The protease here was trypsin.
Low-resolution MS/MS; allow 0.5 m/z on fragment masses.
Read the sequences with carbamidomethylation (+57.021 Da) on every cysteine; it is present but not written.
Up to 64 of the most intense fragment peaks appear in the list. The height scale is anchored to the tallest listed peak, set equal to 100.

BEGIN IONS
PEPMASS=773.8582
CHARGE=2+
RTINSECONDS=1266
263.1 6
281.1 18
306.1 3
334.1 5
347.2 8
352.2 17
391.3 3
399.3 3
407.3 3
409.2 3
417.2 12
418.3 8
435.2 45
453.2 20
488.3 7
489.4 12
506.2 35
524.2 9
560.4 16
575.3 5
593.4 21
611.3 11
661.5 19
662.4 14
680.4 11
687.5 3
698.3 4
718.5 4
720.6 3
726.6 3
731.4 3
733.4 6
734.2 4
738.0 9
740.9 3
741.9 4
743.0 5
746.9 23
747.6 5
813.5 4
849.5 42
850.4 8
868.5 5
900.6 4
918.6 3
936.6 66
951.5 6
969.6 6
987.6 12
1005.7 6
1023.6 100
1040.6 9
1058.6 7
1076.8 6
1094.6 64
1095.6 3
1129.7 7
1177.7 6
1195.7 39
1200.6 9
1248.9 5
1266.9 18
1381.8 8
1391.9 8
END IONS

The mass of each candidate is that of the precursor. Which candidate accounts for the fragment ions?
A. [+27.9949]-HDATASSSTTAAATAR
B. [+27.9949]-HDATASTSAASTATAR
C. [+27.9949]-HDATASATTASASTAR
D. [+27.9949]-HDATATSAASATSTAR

Option A: [+27.9949]-HDATASSSTTAAATAR.

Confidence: 0.85
Fragment assignments:
| m/z | ion |
|---|---|
| 281.1 | b2 |
| 334.1 | b3-H2O |
| 347.2 | y3 |
| 352.2 | b3 |
| 435.2 | b4-H2O |
| 453.2 | b4 |
| 489.4 | y5 |
| 506.2 | b5-H2O |
| 524.2 | b5 |
| 560.4 | y6 |
| 593.4 | b6-H2O |
| 611.3 | b6 |
| 661.5 | y7 |
| 680.4 | b7-H2O |
| 698.3 | b7 |
| 849.5 | y9 |
| 850.4 | y9+i |
| 868.5 | b9-H2O |
| 918.6 | y10-H2O |
| 936.6 | y10 |
| 969.6 | b10-H2O |
| 987.6 | b10 |
| 1005.7 | y11-H2O |
| 1023.6 | y11 |
| 1040.6 | b11-H2O |
| 1058.6 | b11 |
| 1076.8 | y12-H2O |
| 1094.6 | y12 |
| 1095.6 | y12+i |
| 1129.7 | b12 |
| 1177.7 | y13-H2O |
| 1195.7 | y13 |
| 1200.6 | b13 |
| 1266.9 | y14 |
| 1381.8 | y15 |